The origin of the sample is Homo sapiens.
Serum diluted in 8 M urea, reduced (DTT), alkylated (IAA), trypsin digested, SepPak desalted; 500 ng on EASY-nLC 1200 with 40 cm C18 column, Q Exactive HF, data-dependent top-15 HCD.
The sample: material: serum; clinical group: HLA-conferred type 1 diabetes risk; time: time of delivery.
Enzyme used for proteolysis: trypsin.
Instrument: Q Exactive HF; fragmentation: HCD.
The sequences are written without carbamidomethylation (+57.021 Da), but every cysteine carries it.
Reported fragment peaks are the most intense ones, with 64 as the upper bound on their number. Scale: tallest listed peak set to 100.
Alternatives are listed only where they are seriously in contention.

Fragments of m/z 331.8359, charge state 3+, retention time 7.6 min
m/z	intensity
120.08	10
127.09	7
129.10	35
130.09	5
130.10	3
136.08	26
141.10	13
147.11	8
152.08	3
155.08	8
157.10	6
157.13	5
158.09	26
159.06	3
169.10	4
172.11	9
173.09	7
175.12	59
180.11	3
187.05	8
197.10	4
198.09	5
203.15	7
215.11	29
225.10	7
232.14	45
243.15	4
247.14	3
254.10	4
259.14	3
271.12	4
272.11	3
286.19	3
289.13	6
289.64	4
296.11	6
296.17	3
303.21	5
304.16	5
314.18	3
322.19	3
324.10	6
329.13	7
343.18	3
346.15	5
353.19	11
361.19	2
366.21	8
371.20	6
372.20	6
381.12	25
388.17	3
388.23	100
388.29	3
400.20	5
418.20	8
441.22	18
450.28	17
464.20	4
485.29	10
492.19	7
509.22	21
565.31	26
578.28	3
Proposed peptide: KCYGPGVGR (confidence 98%)
Modifications: only the fixed ones
Monoisotopic mass: 992.4862 Da
Mass error: -0.3 ppm
Bonds covered: 5 of 8
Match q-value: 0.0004
Protein match: CD5 antigen-like (CD5L, O43866)
Position in protein: 299-307
Taxon: Homo sapiens
Assignments:
y1	175.12
y2	232.14
y4	388.23
y5	485.29
y5(2+)	243.15
b2	289.13
b4	509.22
y1-NH3	158.09
y2-NH3	215.11
y3-NH3	314.18
y4-NH3	371.20
b2-H2O	271.12
b2-NH3	272.11
b4-NH3	492.19
internal-GP-CO	127.09
internal-GV-CO	129.10
internal-GP	155.08
internal-GV	157.10
internal-CY-CO	296.11
internal-CY	324.10
internal-CYG	381.12
imm. Y	136.08